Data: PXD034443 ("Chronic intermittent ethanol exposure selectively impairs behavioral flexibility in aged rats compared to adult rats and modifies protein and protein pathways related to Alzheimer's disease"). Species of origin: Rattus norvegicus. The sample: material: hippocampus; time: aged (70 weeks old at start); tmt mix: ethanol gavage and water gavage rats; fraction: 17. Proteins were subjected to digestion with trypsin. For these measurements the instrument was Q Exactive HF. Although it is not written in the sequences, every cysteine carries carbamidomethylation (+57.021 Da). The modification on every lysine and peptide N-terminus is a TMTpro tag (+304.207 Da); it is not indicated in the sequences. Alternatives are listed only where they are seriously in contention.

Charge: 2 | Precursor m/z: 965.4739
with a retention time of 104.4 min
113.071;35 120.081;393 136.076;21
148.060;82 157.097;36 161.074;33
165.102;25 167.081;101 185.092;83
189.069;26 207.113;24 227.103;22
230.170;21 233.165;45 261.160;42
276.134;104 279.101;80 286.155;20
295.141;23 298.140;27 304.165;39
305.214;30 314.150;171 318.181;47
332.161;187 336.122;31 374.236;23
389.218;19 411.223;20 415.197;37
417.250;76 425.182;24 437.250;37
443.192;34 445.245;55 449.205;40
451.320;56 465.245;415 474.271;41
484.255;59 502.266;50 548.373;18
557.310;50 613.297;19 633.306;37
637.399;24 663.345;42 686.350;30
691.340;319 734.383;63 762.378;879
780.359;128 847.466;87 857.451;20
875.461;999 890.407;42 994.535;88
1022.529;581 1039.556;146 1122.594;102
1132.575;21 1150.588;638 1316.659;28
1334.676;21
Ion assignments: 148.060 is y1 +E, 279.101 is y2 +M, 336.122 is y3 +G, 449.205 is y4 +L, 780.359 is y7 +PSF, 465.245 is b1 +C, 691.340 is b3 +PE, 762.378 is b4 +A, 875.461 is b5 +L, 1022.529 is b6 +F, 1150.588 is b7 +Q, 1334.676 is b9 +PS, 890.407 is y8-H2O, 857.451 is b5-H2O, 1132.575 is b7-H2O, 1316.659 is b9-H2O, 437.250 is a1, 663.345 is a3, 734.383 is a4, 847.466 is a5, 994.535 is a6, 1122.594 is a7, 157.097 is PS-CO internal, 161.074 is GM-CO internal, 167.081 is PS-H2O internal, 185.092 is PS internal, 189.069 is GM internal, 227.103 is PE internal, 233.165 is LF-CO internal, 261.160 is LF internal, 276.134 is FQ internal, 298.140 is PEA internal, 314.150 is PSF-H2O internal, 318.181 is FLG internal, 332.161 is PSF internal, 389.218 is LFQ internal, 411.223 is PEAL internal, 445.245 is PSFL internal, 502.266 is PSFLG internal, 633.306 is PSFLGM internal, 686.350 is PEALFQ internal, 120.081 is imm(F), 305.214 is tag ion
Leading candidate: CPEALFQPSFLGME
Certainty: 0.99
Modified residues: only the fixed ones
Chemical formula: C81[13C]7H133N17[15N]2O25S2
Theoretical neutral mass: 1928.9337 Da
Precursor error: -0.2 ppm
Cleavages seen: 11 of 13
Cleavage: one end was not made by the enzyme
Residues the ladder does not order: P2-E3, P8-S9